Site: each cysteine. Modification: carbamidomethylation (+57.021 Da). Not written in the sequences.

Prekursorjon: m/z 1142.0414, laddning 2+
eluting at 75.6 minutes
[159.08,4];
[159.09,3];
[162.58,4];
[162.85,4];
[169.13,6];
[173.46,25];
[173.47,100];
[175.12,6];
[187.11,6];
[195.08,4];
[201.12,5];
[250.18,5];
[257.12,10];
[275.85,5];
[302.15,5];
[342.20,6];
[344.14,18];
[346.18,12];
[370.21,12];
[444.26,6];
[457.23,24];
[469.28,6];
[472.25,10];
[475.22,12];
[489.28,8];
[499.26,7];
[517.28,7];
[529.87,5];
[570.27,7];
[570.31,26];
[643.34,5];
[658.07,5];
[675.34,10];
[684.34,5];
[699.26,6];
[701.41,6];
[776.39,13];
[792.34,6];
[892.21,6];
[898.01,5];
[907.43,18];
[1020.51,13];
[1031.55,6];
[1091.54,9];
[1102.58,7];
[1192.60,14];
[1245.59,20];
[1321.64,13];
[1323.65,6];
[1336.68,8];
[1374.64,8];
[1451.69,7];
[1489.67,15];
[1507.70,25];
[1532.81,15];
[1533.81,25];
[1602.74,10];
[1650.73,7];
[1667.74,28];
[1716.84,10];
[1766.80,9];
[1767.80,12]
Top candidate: LGAGAFVCGEETALMTSIEGNR (99%)
PTMs: only the fixed ones | Calculated monoisotopic mass: 2282.0671 Da | Intensity explained: 35% | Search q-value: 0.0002 | Residues the ladder does not order: L1-A5, C8-E10, S17-I18, G20-N21
Matched peaks: 1667.74 = y15, 1507.70 = b15, 907.43 = y8, 1489.67 = b15-H2O, 1192.60 = y11, 1020.51 = y9, 1321.64 = y12, 475.22 = y4, 346.18 = y3, 1767.80 = y16 13C, 370.21 = b5, 257.12 = int. GAGA, 675.34 = y6, 1091.54 = y10, 1766.80 = y16, 489.28 = a6, 517.28 = b6, 499.26 = b6-H2O, 1650.73 = y15-NH3, 175.12 = y1

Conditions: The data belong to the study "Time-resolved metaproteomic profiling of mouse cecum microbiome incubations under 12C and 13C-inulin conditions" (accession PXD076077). Proteolysis: trypsin. Data were collected with HCD fragmentation on Orbitrap Fusion.